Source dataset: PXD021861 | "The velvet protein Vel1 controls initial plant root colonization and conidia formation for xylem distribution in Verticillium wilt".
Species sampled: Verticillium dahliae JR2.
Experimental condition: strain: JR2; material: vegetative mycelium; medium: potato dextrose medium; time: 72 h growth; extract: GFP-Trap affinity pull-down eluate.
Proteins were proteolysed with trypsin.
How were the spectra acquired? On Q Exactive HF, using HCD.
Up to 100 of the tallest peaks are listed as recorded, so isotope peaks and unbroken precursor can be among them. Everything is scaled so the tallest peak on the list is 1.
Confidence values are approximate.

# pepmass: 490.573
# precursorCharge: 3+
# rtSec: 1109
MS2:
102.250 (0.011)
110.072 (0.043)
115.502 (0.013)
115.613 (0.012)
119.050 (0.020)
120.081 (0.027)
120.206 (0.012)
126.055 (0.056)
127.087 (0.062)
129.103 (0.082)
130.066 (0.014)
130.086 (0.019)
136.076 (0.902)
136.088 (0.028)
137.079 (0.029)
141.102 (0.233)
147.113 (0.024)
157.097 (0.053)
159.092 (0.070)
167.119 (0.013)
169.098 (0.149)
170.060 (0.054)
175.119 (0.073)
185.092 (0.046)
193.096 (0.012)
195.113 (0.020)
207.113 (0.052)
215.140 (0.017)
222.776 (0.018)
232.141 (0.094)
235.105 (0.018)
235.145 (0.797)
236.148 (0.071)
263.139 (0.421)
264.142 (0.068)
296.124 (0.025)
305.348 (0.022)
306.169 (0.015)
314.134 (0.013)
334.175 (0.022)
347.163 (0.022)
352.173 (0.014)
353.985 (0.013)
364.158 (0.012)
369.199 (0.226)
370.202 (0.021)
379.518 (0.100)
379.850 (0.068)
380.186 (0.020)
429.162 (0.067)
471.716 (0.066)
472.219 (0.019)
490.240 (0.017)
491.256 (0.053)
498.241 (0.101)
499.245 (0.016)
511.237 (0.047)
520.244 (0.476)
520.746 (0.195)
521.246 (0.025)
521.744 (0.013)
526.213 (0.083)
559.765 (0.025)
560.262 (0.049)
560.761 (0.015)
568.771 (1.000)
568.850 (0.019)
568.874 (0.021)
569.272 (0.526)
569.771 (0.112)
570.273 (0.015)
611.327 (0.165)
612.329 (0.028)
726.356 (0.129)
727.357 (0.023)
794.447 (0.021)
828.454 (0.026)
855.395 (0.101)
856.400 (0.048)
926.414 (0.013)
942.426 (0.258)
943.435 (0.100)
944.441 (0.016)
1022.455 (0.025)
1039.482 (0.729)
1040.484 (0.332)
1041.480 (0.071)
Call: VYAPPSEDIEHGR (0.99)
Mods: none | Calculated mass: 1468.6947 Da | Intensity explained: 91% | Order taken from the database: V1-Y2
Peak identities:
110.072,H immonium
136.076,Y immonium
137.079,Y immonium iso1
141.102,internal AP-28
157.097,internal PS-28
167.119,internal PP-28
169.098,internal AP
175.119,y1
185.092,internal PS
195.113,internal PP
232.141,y2
235.145,a2
236.148,a2 iso1
263.139,b2
264.142,b2 iso1
296.124,internal PSE-18
306.169,y5(2+)
314.134,internal PSE
334.175,b3
352.173,y3-17
369.199,y3
370.202,y3 iso1
379.518,y10(3+)
379.850,y10(3+) iso1
380.186,y10(3+) iso2
429.162,internal PSED
471.716,y8(2+)
472.219,y8(2+) iso1
498.241,y4
499.245,y4 iso1
511.237,y9-18(2+)
520.244,y9(2+)
520.746,y9(2+) iso1
521.246,y9(2+) iso2
521.744,y9(2+) iso3
526.213,internal PPSED
559.765,y10-18(2+)
560.262,y10-17(2+)
560.761,y10-17(2+) iso1
568.771,y10(2+)
569.272,y10(2+) iso1
569.771,y10(2+) iso2
570.273,y10(2+) iso3
611.327,y5
612.329,y5 iso1
726.356,y6
727.357,y6 iso1
855.395,y7
856.400,y7 iso1
942.426,y8
943.435,y8 iso1
944.441,y8 iso2
1022.455,y9-17
1039.482,y9
1040.484,y9 iso1
1041.480,y9 iso2